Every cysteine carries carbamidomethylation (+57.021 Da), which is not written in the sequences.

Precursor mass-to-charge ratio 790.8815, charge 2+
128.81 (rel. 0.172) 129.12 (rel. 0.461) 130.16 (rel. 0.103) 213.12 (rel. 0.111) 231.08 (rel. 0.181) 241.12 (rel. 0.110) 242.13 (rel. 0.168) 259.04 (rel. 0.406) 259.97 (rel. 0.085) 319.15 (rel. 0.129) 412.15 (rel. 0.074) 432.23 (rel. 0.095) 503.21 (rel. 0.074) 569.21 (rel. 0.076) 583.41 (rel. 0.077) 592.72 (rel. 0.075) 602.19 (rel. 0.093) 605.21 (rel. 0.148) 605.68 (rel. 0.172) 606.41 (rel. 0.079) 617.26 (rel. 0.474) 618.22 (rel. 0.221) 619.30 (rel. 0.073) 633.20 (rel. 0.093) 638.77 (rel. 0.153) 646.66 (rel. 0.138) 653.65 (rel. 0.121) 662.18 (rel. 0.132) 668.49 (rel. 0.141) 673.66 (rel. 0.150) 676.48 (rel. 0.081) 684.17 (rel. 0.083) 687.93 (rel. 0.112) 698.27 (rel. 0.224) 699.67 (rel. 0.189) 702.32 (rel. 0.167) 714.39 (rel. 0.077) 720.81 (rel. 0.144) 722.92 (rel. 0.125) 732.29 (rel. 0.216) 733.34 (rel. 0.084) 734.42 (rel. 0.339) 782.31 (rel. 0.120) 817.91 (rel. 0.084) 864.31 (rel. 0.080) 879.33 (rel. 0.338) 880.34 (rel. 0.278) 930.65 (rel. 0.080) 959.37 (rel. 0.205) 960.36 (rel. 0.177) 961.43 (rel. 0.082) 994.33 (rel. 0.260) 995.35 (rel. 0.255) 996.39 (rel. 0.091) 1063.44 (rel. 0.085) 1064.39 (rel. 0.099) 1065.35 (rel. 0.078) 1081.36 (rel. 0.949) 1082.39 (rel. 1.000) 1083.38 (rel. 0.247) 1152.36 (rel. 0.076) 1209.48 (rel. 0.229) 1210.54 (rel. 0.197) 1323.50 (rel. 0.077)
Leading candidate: EELKSDFDNALGSR [0.99]
Mods: none | Formula: C66H105N19O26 | Mass error: +0.4 ppm | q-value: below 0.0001 | Observed mass: 1579.748 Da
Assigned peaks:
mz,ion
319.15,y3 +GSR
432.23,y4 +L
503.21,y5 +A
617.26,y6 +N
732.29,y7 +D
879.33,y8 +F
994.33,y9 +D
1081.36,y10 +S
1209.48,y11 +K
605.21,y11++
259.04,b2 +EE
702.32,b6
714.39,y7-H2O
1063.44,y10-H2O
1064.39,y10-NH3
241.12,b2-H2O
569.21,b5-H2O
684.17,b6-H2O
231.08,a2
618.22,y6 iso1
733.34,y7 iso1
1065.35,y10-NH3 iso1
1210.54,y11 iso1

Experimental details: Sample from Trichodesmium erythraeum IMS101. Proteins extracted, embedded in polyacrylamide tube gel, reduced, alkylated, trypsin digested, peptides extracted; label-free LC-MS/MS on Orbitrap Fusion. Experimental condition: strain: IMS101. The digesting enzyme was trypsin. The spectra were recorded on Orbitrap Fusion. MS2 resolution: low (0.5 m/z tolerance).